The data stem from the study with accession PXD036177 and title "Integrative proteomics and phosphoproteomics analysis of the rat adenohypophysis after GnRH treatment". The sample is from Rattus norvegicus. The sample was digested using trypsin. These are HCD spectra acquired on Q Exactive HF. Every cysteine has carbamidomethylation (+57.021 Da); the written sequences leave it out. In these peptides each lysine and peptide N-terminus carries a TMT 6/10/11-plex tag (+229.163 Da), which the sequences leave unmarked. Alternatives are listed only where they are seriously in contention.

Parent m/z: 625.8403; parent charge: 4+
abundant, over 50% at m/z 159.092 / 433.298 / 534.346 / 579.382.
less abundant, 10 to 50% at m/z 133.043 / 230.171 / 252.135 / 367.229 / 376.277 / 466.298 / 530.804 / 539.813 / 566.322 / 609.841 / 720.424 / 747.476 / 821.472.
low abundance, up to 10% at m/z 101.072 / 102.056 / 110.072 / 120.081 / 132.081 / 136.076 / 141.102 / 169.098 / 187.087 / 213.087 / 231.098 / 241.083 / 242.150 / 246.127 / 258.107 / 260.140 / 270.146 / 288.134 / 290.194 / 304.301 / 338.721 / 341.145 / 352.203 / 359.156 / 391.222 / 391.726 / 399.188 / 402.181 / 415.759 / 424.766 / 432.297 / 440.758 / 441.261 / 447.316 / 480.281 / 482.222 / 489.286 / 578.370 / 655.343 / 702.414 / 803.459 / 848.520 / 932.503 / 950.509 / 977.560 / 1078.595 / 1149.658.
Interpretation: HVLPATETACLQETWTGK
Probability correct: 0.99
Also possible: none
Mods: only the fixed ones
Calculated monoisotopic mass: 2499.3197 Da
Mass error: +4.9 ppm
Share of listed intensity explained: 89%
Cleavages seen: 16 of 17
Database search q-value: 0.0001
Protein: Canopy 4 homolog (Zebrafish) (Cnpy4, B1WC84)
Taxon: Rattus norvegicus
Neutral mass: 2499.332 Da
Order taken from the database: L11-Q12
Matched peaks: 101.072 = immonium Q | 102.056 = immonium E | 110.072 = immonium H | 133.043 = immonium C(cam) | 141.102 = internal PA-CO | 159.092 = immonium W | 169.098 = internal PA | 213.087 = internal TE-H2O | 230.171 = whole tag | 231.098 = internal TE | 242.150 = internal LQ | 252.135 = internal PAT-H2O | 258.107 = internal QE | 260.140 = internal TW-CO | 270.146 = internal PAT | 288.134 = internal TW | 290.194 = b3 2+ | 338.721 = b4 2+ | 341.145 = internal QET-H2O | 352.203 = y4-NH3 2+ | 359.156 = internal QET | 367.229 = b1 | 376.277 = y1 | 399.188 = internal PATE | 402.181 = internal CLQ | 415.759 = b6-H2O 2+ | 424.766 = b6 2+ | 433.298 = y2 | 466.298 = b2 | 480.281 = b7-H2O 2+ | 489.286 = b7 2+ | 530.804 = b8-H2O 2+ | 534.346 = y3 | 539.813 = b8 2+ | 566.322 = b9-H2O 2+ | 579.382 = b3 | 655.343 = b10 2+ | 702.414 = y4-H2O | 720.424 = y4 | 747.476 = b5 | 803.459 = y5-H2O | 821.472 = y5 | 848.520 = b6 | 932.503 = y6-H2O | 950.509 = y6 | 977.560 = b7 | 1149.658 = b9